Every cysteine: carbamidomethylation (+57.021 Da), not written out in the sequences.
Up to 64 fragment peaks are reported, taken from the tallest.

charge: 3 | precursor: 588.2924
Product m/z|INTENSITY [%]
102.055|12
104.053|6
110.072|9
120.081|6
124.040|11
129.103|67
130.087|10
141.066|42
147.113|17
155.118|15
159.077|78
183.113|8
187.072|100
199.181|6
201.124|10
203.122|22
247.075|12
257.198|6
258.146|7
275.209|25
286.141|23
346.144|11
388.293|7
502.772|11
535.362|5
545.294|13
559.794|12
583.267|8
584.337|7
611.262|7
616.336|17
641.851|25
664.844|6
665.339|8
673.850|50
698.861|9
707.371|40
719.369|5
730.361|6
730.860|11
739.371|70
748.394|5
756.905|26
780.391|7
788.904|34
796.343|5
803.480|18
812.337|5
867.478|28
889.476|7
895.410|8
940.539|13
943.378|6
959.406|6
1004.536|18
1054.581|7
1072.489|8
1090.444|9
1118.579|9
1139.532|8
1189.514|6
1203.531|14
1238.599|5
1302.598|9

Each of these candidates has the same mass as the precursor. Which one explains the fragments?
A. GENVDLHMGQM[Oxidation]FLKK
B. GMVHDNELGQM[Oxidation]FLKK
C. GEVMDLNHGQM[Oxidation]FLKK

GEVMDLNHGQM[Oxidation]FLKK, option C. The b and y ions that match come to 7 for A, 5 for B and 15 for C.

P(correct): 99%
Matched peaks: {"147.113": "y1", "275.209": "y2", "388.293": "y3", "535.362": "y4", "867.478": "y7", "1004.536": "y8", "502.772": "y8++", "1118.579": "y9", "559.794": "y9++", "616.336": "y10++", "673.850": "y11++", "739.371": "y12++", "788.904": "y13++", "187.072": "b2", "286.141": "b3", "129.103": "y1-H2O", "130.087": "y1-NH3", "257.198": "y2-H2O", "803.480": "y7-CH4SO", "940.539": "y8-CH4SO", "1054.581": "y9-CH4SO", "584.337": "y10-CH4SO++", "641.851": "y11-CH4SO++", "664.844": "y11-H2O++", "665.339": "y11-NH3++", "707.371": "y12-CH4SO++", "730.361": "y12-H2O++", "730.860": "y12-NH3++", "756.905": "y13-CH4SO++", "780.391": "y13-NH3++", "159.077": "a2", "258.146": "a3", "247.075": "int MD", "346.144": "int VMD", "102.055": "imm. E", "104.053": "imm. M", "110.072": "imm. H", "120.081": "imm. F"}